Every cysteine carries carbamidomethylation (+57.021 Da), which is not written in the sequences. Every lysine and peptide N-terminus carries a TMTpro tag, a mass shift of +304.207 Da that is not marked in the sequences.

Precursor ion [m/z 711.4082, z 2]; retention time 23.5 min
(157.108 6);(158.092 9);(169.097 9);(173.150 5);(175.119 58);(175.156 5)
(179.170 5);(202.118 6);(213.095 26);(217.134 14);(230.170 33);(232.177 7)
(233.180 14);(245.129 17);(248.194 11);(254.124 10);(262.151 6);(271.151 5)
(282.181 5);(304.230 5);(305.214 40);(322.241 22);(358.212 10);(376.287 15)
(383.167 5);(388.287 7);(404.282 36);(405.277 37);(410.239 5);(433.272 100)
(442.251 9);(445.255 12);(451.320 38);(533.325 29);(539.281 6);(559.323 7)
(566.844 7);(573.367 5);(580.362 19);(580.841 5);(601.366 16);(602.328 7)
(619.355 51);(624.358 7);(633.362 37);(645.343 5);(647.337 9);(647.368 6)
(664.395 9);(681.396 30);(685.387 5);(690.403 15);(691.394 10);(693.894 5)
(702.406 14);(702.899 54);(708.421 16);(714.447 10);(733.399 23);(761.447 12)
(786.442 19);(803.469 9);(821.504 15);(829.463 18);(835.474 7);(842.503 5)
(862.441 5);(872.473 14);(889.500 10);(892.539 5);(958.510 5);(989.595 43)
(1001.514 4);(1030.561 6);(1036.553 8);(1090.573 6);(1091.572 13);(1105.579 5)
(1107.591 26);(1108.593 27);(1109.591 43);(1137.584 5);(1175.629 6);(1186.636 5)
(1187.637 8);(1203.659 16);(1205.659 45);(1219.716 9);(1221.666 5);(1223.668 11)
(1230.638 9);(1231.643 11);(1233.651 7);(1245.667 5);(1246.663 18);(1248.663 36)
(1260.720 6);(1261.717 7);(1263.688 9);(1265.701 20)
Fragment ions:
175.119	y1
702.899	p-NH3^2
619.355	y5
305.214	intact tag
404.282	b1
533.325	b2
786.442	b4-NH3
376.287	a1
702.406	p-H2O^2
872.473	y7-NH3
445.255	y7^2
358.212	y3-NH3
889.500	y7
442.251	b5-NH3^2
158.092	y1-NH3
803.469	b4
624.358	b8^2
602.328	y5-NH3
262.151	y2
1030.561	b6-NH3
157.108	y1-H2O
647.368	b3
580.841	b7^2
1001.514	y8-NH3
Candidate: VENRPFLSR, 90%
Theoretical neutral mass: 1420.8111 Da; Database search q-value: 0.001; Measured neutral mass: 1420.802 Da; Order not fixed by the main ion series: P5-L7

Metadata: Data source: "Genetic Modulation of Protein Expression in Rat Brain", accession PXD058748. The sample is from Rattus norvegicus. Conditions of this sample: material: whole brain. Digestion enzyme: trypsin. Note that the data were acquired on Orbitrap Fusion with HCD fragmentation.